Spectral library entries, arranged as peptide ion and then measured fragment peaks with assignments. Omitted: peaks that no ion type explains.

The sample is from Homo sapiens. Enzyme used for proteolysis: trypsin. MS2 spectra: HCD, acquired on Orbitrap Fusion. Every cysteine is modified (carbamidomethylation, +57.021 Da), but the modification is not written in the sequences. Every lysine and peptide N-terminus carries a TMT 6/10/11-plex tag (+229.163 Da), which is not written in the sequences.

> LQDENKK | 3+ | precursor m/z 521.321
x=230.1696 y=100 = cleaved tag / x=315.2585 y=16 = a1+ / x=343.2517 y=21 = b1+ / x=376.2746 y=23 = y1+ / x=424.2900 y=5 = y3++ / x=471.3122 y=7 = b2+ / x=488.8142 y=39 = y4++ / x=546.3282 y=9 = y5++ / x=586.3364 y=35 = b3+ / x=601.3417 y=5 = y6-H2O++
x=601.8474 y=10 = y6-NH3++ / x=610.3555 y=19 = y6++ / x=715.3768 y=6 = b4+ / x=829.4296 y=9 = b5+
Estimated confidence: secure, 99%

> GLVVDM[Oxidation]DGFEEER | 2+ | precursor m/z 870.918
x=120.0805 y=21 = imm F / x=157.1084 y=4 = y1-H2O+ / x=158.0917 y=9 = y1-NH3+ / x=175.1181 y=39 = y1+ / x=230.1695 y=97 = cleaved tag / x=259.1965 y=4 = a1+ / x=287.1349 y=8 = y2-NH3+ / x=287.1906 y=25 = b1+ / x=304.1600 y=34 = y2+ / x=372.2804 y=23 = a2+
x=400.2736 y=45 = b2+ / x=433.2014 y=13 = y3+ / x=499.3410 y=43 = b3+ / x=562.2437 y=4 = y4+ / x=570.4156 y=14 = a4+ / x=598.4126 y=22 = b4+ / x=685.4398 y=15 = a5+ / x=713.4368 y=40 = b5+ / x=766.3345 y=88 = y6+ / x=838.9177 y=100 = prec-CH4SO++
x=881.3625 y=7 = y7+ / x=911.5016 y=24 = b7-CH4SO+ / x=964.3958 y=33 = y8-CH4SO+ / x=968.5237 y=12 = b8-CH4SO+ / x=1079.4244 y=11 = y9-CH4SO+ / x=1115.5903 y=7 = b9-CH4SO+ / x=1179.5959 y=6 = b9+ / x=1277.5585 y=12 = y11-CH4SO+ / x=1373.6750 y=5 = b11-CH4SO+
Estimated confidence: secure, 99%

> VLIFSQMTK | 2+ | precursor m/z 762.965
x=120.0803 y=100 = imm F / x=230.1695 y=57 = cleaved tag / x=301.2422 y=16 = a1+ / x=329.2374 y=30 = b1+ / x=376.2755 y=11 = y1+ / x=414.3257 y=3 = a2+ / x=442.3217 y=29 = b2+ / x=477.3212 y=10 = y2+ / x=527.4101 y=3 = a3+ / x=555.4045 y=18 = b3+
x=608.3642 y=8 = y3+ / x=702.4747 y=7 = b4+ / x=736.4182 y=4 = y4+ / x=823.4537 y=12 = y5+ / x=917.5671 y=5 = b6+ / x=970.5165 y=16 = y6+ / x=1048.5968 y=3 = b7+ / x=1083.5978 y=8 = y7+ / x=1196.6897 y=9 = y8+
Estimated confidence: secure, 99%

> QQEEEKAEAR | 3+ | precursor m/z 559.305
x=157.1090 y=7 = y1-H2O+ / x=158.0916 y=20 = y1-NH3+ / x=175.1183 y=64 = y1+ / x=229.1294 y=12 = y2-NH3+ / x=230.1699 y=72 = cleaved tag / x=246.1555 y=100 = y2+ / x=330.2329 y=11 = a1+ / x=358.2267 y=34 = b1+ / x=402.2500 y=22 = y5++ / x=466.7690 y=15 = y6++
x=486.2822 y=18 = b2+ / x=531.2966 y=9 = y7++ / x=553.6326 y=8 = prec-NH3+++ / x=607.3314 y=8 = b6-NH3++ / x=615.3357 y=29 = b3+ / x=615.8371 y=32 = b6++ / x=651.3506 y=34 = b7++ / x=659.8421 y=10 = y9++ / x=687.3828 y=7 = internal EEKA / x=715.8768 y=71 = b8++
x=744.3722 y=17 = b4+ / x=751.3838 y=47 = b9++
Estimated confidence: secure, 99%